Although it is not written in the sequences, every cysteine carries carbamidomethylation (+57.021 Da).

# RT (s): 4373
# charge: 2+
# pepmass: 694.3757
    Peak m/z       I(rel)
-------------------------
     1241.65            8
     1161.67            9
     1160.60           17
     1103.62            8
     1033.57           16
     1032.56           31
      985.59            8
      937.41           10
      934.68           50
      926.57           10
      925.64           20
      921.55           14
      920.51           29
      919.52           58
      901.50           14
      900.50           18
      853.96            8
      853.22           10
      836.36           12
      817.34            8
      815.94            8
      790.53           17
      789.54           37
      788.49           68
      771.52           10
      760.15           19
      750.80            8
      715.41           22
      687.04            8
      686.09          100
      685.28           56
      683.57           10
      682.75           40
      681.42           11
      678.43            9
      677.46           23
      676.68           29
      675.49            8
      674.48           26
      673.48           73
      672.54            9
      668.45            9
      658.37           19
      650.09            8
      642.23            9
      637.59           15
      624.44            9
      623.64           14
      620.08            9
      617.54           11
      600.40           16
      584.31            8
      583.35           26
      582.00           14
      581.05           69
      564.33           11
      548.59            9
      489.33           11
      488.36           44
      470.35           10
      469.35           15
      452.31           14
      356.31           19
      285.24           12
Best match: NLGALMN(deam)GKPMLK (98%)
Formula: C60H106N16O17S2
Theoretical neutral mass: 1386.7363 Da
Error: +0.4 ppm
Matched intensity: 55%
Backbone bonds with an ion: 9 of 12
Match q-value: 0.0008
Matched peaks: 673.48: y6 | 581.05: y11^2 | 788.49: y7 | 919.52: y8 | 685.28: precursor-18^2 | 488.36: y4 | 789.54: y7 13C | 1032.56: y9 | 920.51: y8 13C | 674.48: y6 13C | 583.35: b6-17 | 715.41: b7 | 356.31: b4 | 900.50: b9 | 1160.60: y11 | 1033.57: y9 13C | 600.40: b6 | 469.35: b5 | 637.59: y12^2 | 452.31: b5-17 | 285.24: b3 | 489.33: y4 13C | 1161.67: y11 13C | 1241.65: b12 | 1103.62: y10 | 584.31: b6-17 13C

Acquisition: Sample: Magallana gigas. Experimental condition: material: gill mitochondria; extract: phosphoprotein-enriched mitochondrial proteins. Protease: trypsin. The fragments were produced by CID. MS2 resolution: low (0.5 m/z tolerance).